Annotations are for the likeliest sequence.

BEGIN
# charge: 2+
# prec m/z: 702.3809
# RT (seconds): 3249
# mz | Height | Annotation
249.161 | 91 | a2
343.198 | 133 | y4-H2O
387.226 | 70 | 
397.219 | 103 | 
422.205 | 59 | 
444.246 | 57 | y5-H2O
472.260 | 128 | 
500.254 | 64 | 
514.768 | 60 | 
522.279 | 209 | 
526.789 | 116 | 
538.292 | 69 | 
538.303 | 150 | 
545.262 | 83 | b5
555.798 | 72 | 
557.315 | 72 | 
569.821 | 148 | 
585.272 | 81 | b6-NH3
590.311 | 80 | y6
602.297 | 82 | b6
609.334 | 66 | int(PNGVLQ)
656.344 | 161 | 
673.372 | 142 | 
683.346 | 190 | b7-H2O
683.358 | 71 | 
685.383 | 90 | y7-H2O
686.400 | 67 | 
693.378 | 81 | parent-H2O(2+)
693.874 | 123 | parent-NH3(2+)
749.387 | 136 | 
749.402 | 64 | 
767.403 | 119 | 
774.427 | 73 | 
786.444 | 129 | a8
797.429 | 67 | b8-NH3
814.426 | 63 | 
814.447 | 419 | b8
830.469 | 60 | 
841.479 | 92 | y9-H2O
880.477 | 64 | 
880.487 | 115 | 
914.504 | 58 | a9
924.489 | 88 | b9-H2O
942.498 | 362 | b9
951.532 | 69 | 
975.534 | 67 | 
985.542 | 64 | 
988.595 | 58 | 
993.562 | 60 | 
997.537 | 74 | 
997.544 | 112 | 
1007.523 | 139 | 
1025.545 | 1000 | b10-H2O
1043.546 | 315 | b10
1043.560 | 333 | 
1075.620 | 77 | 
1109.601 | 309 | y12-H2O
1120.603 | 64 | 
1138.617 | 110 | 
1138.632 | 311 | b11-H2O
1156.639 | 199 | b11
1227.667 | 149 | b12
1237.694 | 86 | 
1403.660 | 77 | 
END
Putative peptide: YLGPNGVLQTLATG - 99%
Modifications: none; Precursor error: +1.2 ppm; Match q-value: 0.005; Neutral mass: 1402.747 Da; Specificity: one end was not made by the enzyme

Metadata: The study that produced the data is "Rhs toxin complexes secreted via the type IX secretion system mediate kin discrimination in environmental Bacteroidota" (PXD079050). Origin (species): Chryseobacterium nematophagum. Recorded for this sample: material: culture supernatant (secreted proteins); genotype: wild type; time: overnight culture; extract: TCA precipitation. Cleavage enzyme: trypsin. Instrument = timsTOF HT.